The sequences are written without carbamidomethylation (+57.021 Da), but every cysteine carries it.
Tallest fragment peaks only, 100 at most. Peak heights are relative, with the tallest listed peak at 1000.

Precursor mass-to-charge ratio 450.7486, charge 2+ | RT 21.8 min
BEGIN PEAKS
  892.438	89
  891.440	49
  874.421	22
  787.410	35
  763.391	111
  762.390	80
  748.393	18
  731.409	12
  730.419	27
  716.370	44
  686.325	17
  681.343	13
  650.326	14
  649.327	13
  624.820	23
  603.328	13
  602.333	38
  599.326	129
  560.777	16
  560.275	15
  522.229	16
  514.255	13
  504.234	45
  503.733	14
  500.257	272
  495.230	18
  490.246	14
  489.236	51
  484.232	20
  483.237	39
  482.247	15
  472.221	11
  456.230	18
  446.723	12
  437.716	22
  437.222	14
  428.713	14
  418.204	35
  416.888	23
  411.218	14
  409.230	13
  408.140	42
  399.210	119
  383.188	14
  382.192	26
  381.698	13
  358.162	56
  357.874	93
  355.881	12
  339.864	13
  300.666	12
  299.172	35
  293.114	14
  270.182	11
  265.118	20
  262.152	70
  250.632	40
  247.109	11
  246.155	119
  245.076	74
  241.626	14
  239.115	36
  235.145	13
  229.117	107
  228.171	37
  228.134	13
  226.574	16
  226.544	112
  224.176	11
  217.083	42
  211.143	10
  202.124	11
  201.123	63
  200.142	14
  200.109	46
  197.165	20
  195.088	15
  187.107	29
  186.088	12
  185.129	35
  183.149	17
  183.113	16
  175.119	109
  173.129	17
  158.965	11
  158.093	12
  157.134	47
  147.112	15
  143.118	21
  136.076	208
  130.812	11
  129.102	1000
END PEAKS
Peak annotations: 175.12 is y1 +R | 246.16 is y2 +A | 418.20 is y4 +GD | 489.24 is y5 +A | 602.33 is y6 +L | 716.37 is y7 +N | 787.41 is y8 +A | 185.13 is b2 +LA | 299.17 is b3 +N | 158.09 is y1-NH3 | 472.22 is y5-NH3 | 157.13 is a2
Candidate: LANLAGDAR [high]
Modified residues: none; Monoisotopic mass: 899.4825 Da; Precursor error: +0.2 ppm; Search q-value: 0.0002
Looks chimeric with: VKIDEYVTHSR [z=3] - 228.17 is b2 | 262.15 is y2 | 399.21 is y3 | 500.26 is y4 | 599.33 is y5 | 748.39 is b6 | 762.39 is y6 | 891.44 is y7

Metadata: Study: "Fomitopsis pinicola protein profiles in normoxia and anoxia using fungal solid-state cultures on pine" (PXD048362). Organism of origin: Fomitopsis pinicola. Proteins run briefly into SDS-PAGE, excised as a single band, trypsin digested; peptides analysed by LC-MS/MS on an Orbitrap (Q-Exactive HF / Exploris 480). The protease here was trypsin. Acquisition instrument: Orbitrap Exploris 480.